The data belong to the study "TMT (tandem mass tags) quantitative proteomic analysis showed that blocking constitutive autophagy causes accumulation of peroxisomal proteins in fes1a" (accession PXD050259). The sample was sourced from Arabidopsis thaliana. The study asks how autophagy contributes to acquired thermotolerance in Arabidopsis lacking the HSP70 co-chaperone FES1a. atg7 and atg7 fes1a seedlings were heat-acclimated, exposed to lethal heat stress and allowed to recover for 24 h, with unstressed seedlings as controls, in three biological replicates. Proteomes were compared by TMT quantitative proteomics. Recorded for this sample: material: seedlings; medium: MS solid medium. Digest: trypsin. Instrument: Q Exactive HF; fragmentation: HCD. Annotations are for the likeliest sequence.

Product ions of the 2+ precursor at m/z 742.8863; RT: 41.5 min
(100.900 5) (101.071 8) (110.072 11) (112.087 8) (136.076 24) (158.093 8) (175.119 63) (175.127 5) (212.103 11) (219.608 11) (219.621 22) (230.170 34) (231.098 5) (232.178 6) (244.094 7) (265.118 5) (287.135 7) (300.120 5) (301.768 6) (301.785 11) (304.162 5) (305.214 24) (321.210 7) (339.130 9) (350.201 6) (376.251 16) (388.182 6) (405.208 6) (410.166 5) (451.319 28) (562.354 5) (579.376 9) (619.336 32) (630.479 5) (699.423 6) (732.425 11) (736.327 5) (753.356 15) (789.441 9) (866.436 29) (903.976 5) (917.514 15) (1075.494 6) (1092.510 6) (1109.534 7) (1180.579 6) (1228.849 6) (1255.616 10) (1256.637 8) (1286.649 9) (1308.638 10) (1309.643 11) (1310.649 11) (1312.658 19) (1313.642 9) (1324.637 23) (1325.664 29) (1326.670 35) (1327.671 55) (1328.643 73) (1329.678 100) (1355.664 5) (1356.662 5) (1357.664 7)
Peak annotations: 175.12 y1 +R; 304.16 y2 +E; 405.21 y3 +T; 753.36 y6 +GQY; 866.44 y7 +I; 1109.53 y9 +NE; 376.25 b1 +(+304.21)-A; 619.34 b3 +NE; 732.43 b4 +I; 789.44 b5 +G; 917.51 b6 +Q; 1310.65 b9 +YTE; 158.09 y1-NH3; 287.14 y2-NH3; 388.18 y3-NH3; 736.33 y6-NH3; 1092.51 y9-NH3; 101.07 immonium Q; 112.09 immonium R-NH3; 136.08 immonium Y; 305.21 intact tag
Rank 1: (+304.21)-ANEIGQYTER
Est. probability: 0.99
Close rivals: none
Modifications: a TMTpro tag on the N-terminus
Calculated mass: 1483.7592 Da
Precursor mass error: -0.7 ppm
Matched intensity: 33%
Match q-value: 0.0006
Neutral mass: 1483.758 Da